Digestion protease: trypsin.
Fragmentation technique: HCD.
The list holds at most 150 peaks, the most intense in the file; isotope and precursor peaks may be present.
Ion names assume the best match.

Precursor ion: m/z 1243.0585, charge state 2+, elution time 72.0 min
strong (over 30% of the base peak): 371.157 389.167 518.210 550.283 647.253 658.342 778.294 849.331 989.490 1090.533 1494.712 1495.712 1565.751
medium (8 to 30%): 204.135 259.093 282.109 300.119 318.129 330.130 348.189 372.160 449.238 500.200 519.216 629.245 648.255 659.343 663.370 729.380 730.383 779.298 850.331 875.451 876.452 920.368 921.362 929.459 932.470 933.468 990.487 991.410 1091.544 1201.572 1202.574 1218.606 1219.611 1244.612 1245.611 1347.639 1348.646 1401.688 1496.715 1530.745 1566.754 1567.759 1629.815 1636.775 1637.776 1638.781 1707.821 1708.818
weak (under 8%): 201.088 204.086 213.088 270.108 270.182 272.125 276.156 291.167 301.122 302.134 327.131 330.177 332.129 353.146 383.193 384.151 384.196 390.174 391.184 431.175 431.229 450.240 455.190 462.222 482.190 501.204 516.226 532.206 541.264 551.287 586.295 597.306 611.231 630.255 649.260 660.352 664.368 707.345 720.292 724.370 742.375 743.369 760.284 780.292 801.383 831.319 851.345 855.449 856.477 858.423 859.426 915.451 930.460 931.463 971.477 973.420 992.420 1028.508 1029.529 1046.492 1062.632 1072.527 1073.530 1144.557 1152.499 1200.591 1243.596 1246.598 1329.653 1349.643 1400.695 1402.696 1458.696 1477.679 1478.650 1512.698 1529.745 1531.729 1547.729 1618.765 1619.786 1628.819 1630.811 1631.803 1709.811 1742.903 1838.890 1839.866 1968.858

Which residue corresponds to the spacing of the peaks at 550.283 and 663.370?
It works out to 113.087, which fits leucine or isoleucine (L/I) (residue mass 113.084).

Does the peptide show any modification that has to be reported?
Yes, this peptide has acetylation on the N-terminus.

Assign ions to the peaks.
204.135 (y2 +GK) | 291.167 (y3 +S) | 348.189 (y4 +G) | 449.238 (y5 +T) | 550.283 (y6 +T) | 663.370 (y7 +L) | 875.451 (y9 +PD) | 932.470 (y10 +G) | 989.490 (y11 +G) | 1090.533 (y12 +T) | 1218.606 (y13 +Q) | 1347.639 (y14 +E) | 1494.712 (y15 +F) | 1565.751 (y16 +A) | 1636.775 (y17 +A) | 1707.821 (y18 +A) | 318.129 (b3 +[+42.0106]-SST) | 389.167 (b4 +A) | 518.210 (b5 +E) | 647.253 (b6 +E) | 778.294 (b7 +M) | 849.331 (b8 +A) | 920.368 (b9 +A) | 991.410 (b10 +A) | 330.177 (y4-H2O) | 431.229 (y5-H2O) | 858.423 (y9-NH3) | 915.451 (y10-NH3) | 971.477 (y11-H2O) | 1072.527 (y12-H2O) | 1200.591 (y13-H2O) | 1201.572 (y13-NH3) | 1477.679 (y15-NH3) | 1547.729 (y16-H2O) | 1618.765 (y17-H2O) | 300.119 (b3-H2O) | 371.157 (b4-H2O) | 500.200 (b5-H2O) | 629.245 (b6-H2O) | 760.284 (b7-H2O) | 831.319 (b8-H2O) | 201.088 (internal AE) | 213.088 (internal PD) | 259.093 (internal EE) | 270.108 (internal GPD) | 302.134 (internal TAE) | 327.131 (internal GGPD) | 330.130 (internal AEE) | 332.129 (internal EMA) | 383.193 (internal GPDL) | 431.175 (internal TAEE) | 301.122 (b3-H2O isotope) | 372.160 (b4-H2O isotope) | 390.174 (b4 isotope) | 450.240 (y5 isotope) | 501.204 (b5-H2O isotope) | 519.216 (b5 isotope) | 551.287 (y6 isotope) | 648.255 (b6 isotope) | 649.260 (b6 2nd isotope) | 664.368 (y7 isotope) | 779.298 (b7 isotope) | 850.331 (b8 isotope) | 859.426 (y9-NH3 isotope) | 876.452 (y9 isotope) | 933.468 (y10 isotope) | 990.487 (y11 isotope) | 992.420 (b10 isotope) | 1073.530 (y12-H2O isotope) | 1091.544 (y12 isotope) | 1202.574 (y13-NH3 isotope) | 1219.611 (y13 isotope) | 1348.646 (y14 isotope) | 1349.643 (y14 2nd isotope) | 1495.712 (y15 isotope) | 1496.715 (y15 2nd isotope) | 1566.754 (y16 isotope) | 1567.759 (y16 2nd isotope) | 1637.776 (y17 isotope) | 1638.781 (y17 2nd isotope) | 1708.818 (y18 isotope) | 1709.811 (y18 2nd isotope)

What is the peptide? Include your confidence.
  [+42.0106]-SSTAEEMAAAFEQTGGPDLTTGSGK - 99%
Apparently also in the isolation window: GVLADGTQIVEGVTDVAEAPVADEK (2+), giving 270.182 (b3) | 276.156 (y2) | 391.184 (y3) | 462.222 (y4) | 658.342 (y6) | 729.380 (y7) | 742.375 (b8) | 929.459 (y9) | 1400.695 (y14) | 1529.745 (y15)